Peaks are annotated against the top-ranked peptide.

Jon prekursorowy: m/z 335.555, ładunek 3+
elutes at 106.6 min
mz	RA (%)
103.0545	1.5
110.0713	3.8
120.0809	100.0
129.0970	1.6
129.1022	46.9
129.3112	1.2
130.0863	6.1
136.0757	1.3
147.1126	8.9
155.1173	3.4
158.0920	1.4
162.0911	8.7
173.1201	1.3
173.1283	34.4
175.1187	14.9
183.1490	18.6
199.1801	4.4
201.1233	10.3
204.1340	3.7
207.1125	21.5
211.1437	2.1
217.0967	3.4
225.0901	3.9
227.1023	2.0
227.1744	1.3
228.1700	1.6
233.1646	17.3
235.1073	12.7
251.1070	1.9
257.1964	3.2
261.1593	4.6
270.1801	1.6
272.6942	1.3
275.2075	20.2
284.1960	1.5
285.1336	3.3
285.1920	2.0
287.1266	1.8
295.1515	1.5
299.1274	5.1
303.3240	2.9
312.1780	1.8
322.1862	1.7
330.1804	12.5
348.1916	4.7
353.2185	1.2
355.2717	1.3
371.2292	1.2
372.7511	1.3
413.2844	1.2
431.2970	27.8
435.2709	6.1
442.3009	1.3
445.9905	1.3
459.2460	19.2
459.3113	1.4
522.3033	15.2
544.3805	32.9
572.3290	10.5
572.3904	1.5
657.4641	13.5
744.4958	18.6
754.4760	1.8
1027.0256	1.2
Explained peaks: 120.0809 (immonium F), 129.1022 (y1-H2O), 130.0863 (y1-NH3), 147.1126 (y1), 173.1283 (int. SL-CO), 199.1801 (int. LL-CO), 201.1233 (int. SL), 207.1125 (int. FS-CO), 217.0967 (int. FS-H2O), 227.1744 (int. LL), 228.1700 (int. VK), 233.1646 (a2), 235.1073 (int. FS), 257.1964 (y2-H2O), 261.1593 (b2), 270.1801 (int. LGV), 272.6942 (y5(2+)), 275.2075 (y2), 284.1960 (int. LLG), 285.1920 (int. GVK), 330.1804 (b3-H2O), 348.1916 (b3), 371.2292 (int. SLLG), 372.7511 (y7(2+)), 413.2844 (y4-H2O), 431.2970 (y4), 544.3805 (y5), 657.4641 (y6), 744.4958 (y7)
Call: IFSLLGVKK [0.99]
PTMs: none | Share of listed intensity explained: 73% | Backbone bonds with an ion: 6 of 8 | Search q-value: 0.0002 | Precursor neutral mass: 1003.643 Da

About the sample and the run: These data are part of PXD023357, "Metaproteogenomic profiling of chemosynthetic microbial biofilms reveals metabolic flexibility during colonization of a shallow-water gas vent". Conditions of this sample: organism: microbial mat metagenome (Epsilon- and Gammaproteobacteria); material: filamentous microbial biofilm; setting: shallow-water marine gas vent, about 3 m depth; extract: total protein, Laemmli buffer and urea, in-gel trypsin digest; method: label-free nanoLC-MS/MS, C18, Q Exactive HF, data-dependent acquisition. For digestion, trypsin was used.